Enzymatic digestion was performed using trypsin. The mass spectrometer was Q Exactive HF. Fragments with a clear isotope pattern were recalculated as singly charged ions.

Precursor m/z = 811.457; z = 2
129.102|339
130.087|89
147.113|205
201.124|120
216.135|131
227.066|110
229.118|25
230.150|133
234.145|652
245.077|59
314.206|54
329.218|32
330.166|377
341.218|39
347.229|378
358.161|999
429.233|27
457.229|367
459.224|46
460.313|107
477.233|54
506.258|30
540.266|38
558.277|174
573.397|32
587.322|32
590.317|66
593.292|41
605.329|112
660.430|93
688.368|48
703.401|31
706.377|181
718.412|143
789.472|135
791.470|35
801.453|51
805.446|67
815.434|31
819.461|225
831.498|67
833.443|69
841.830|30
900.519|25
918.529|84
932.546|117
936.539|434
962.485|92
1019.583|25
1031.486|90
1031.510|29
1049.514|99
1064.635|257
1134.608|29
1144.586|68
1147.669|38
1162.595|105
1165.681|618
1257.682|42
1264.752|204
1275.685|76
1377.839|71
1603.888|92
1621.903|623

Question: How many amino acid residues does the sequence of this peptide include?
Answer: Peptide length = 14 residues.

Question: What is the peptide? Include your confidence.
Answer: [+42.0106]-SDLVTKFESLIISK (0.99)

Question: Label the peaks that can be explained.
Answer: 358.16: b3 | 234.15: y2 | 1621.90: p | 1165.68: y10 | 936.54: y8 | 347.23: y3 | 330.17: a3 | 457.23: b4 | 129.10: y1-H2O | 1064.64: y9 | 147.11: y1 | 1264.75: y11 | 558.28: b5 | 789.47: y7 | 230.15: internal-TK | 216.14: y2-H2O | 201.12: internal-VT | 227.07: b2-H2O | 460.31: y4 | 1162.60: b10 | 1049.51: b9 | 660.43: y6 | 962.49: b8 | 130.09: y1-NH3 | 918.53: y8-H2O | 1275.69: b11 | 1377.84: y12 | 833.44: b7 | 1144.59: b10-H2O | 805.45: a7 | 245.08: b2 | 477.23: internal-FESL | 314.21: internal-LVT | 1257.68: b11-H2O | 1147.67: y10-H2O | 540.27: b5-H2O | 329.22: y3-H2O | 573.40: y5 | 815.43: b7-H2O | 506.26: internal-TKFE | 1031.51: b9-H2O | 1134.61: a10 | 429.23: a4 | 229.12: internal-DL

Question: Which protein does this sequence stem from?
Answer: tRNA-aminoacylation cofactor ARC1 (ARC1, P46672, Saccharomyces cerevisiae), residues 2 to 15.

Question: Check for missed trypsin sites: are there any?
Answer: It contains 1, located after K6.

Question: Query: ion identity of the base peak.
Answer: For m/z 358.161, the assignment is b3: the first 3 residues (SDL), charge 1+.